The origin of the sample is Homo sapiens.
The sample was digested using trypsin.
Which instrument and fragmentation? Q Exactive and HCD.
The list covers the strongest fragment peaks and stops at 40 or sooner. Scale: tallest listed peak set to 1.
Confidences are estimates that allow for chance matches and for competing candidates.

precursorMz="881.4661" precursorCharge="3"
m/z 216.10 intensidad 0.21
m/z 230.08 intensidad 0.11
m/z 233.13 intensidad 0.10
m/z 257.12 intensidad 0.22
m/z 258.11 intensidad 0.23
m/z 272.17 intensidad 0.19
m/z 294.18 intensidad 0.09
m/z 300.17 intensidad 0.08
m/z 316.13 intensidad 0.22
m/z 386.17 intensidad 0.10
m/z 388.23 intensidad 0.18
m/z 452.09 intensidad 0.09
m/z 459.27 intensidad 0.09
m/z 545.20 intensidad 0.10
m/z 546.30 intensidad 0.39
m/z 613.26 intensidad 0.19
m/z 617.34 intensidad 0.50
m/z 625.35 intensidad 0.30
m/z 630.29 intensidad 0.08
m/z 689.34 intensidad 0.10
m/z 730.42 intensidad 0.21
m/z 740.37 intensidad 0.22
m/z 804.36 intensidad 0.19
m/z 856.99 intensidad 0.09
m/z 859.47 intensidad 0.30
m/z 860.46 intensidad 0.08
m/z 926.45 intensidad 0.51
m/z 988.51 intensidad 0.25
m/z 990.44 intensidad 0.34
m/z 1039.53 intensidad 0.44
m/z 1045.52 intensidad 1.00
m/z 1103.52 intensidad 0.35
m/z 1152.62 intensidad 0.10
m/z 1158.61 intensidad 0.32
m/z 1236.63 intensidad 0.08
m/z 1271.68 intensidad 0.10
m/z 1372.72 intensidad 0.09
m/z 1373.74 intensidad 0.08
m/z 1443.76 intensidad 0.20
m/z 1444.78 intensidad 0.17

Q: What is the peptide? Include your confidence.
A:
1. GAQELAASSQQKATLLGEELASAAAAR (confident)

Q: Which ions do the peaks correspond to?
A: 257.12 (b3), 258.11 (internal-QE), 300.17 (y3-17), 386.17 (b4), 388.23 (y4), 459.27 (y5), 546.30 (y6), 617.34 (y7), 730.42 (y8), 859.47 (y9), 988.51 (y10), 1045.52 (y11), 1158.61 (y12), 1271.68 (y13), 1372.72 (y14)

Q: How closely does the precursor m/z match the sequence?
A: Using the theoretical m/z of 881.4630, one obtains an error of +3.5 ppm.

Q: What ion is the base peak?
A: The signal at m/z 1045.52 corresponds to y11, namely the last 11 residues (GEELASAAAAR), charge 1+.

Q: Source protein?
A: Calcium-binding and coiled-coil domain-containing protein 1 (CALCOCO1, Q9P1Z2), residues 347 to 373.

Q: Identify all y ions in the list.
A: y4, y5, y6, y7, y8, y9, y10, y11, y12, y13 and y14.